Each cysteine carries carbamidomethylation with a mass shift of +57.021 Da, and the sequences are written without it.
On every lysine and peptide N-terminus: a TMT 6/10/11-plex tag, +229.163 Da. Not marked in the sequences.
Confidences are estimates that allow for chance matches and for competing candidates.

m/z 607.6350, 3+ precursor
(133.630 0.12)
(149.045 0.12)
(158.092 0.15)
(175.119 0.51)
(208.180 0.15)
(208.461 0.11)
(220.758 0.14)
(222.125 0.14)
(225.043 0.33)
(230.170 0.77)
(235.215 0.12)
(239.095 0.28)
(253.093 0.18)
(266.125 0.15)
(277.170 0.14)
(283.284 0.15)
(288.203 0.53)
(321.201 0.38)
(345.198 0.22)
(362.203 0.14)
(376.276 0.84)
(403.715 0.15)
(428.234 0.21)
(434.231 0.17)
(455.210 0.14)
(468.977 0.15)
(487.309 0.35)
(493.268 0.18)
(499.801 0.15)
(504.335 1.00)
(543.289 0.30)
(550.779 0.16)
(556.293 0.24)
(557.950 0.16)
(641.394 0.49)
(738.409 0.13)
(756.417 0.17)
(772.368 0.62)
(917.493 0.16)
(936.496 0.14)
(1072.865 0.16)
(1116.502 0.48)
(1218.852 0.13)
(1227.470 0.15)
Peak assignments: y1 = 376.276; y2 = 504.335; y3 = 641.394; y3++ = 321.201; y4 = 756.417; y6++ = 493.268; y7++ = 550.779; b1 = 345.198; y2-NH3 = 487.309; y4-H2O = 738.409; y5-NH3++ = 434.231; b2-CH4SO = 428.234; b3-CH4SO = 556.293; b5-CH4SO = 772.368; b8-CH4SO = 1116.502; cleaved tag = 230.170
Call: DM(ox)QTDTQDHQK (prob. 99%)
Mods: oxidation on M2
Elemental formula: C68[13C]8H123N19[15N]2O28S
Monoisotopic mass: 1819.8776 Da
Precursor mass error: +3.0 ppm
Backbone bonds with an ion: 7 of 10
Order taken from the database: M2-T4, T6-Q7

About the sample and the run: The sample derives from Mus musculus. Sample details: material: spinal cord, Triton X-100 insoluble fraction; extract: 0.5% Triton X-100 insoluble fraction. The protein sample was treated with trypsin for digestion. The mass spectrometer was Orbitrap Fusion Lumos.